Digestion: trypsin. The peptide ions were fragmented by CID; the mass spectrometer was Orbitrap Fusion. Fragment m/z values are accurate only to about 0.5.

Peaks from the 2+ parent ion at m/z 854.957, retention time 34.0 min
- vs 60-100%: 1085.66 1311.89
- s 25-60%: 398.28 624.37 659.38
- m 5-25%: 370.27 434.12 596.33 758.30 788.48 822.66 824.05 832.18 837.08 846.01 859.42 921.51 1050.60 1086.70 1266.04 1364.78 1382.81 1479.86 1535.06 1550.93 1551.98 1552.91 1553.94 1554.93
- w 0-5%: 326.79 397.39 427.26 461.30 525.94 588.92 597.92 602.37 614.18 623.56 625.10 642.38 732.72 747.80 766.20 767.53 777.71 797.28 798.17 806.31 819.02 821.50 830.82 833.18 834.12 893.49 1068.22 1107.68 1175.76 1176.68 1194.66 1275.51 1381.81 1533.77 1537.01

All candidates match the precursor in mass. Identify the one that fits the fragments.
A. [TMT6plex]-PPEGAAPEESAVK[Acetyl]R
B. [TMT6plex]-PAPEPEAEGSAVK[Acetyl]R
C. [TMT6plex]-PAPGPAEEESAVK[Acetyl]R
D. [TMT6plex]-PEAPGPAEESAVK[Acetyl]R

B ([TMT6plex]-PAPEPEAEGSAVK[Acetyl]R). Looking at matched b and y ions, we get 9 for A, 18 for B, 11 for C and 11 for D.

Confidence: very high
Fragment annotation:
370.27  a2
398.28  b2
427.26  y3-NH3
596.33  a4
602.37  y5
624.37  b4
642.38  y6-NH3
659.38  y6
788.48  y7
822.66  a6
846.01  precursor-H2O²⁺
859.42  y8
893.49  a7
921.51  b7
1050.60  b8
1085.66  y10
1086.70  y10 isotope
1107.68  b9
1176.68  b10-H2O
1194.66  b10
1311.89  y12
1364.78  b12
1382.81  y13
1535.06  b13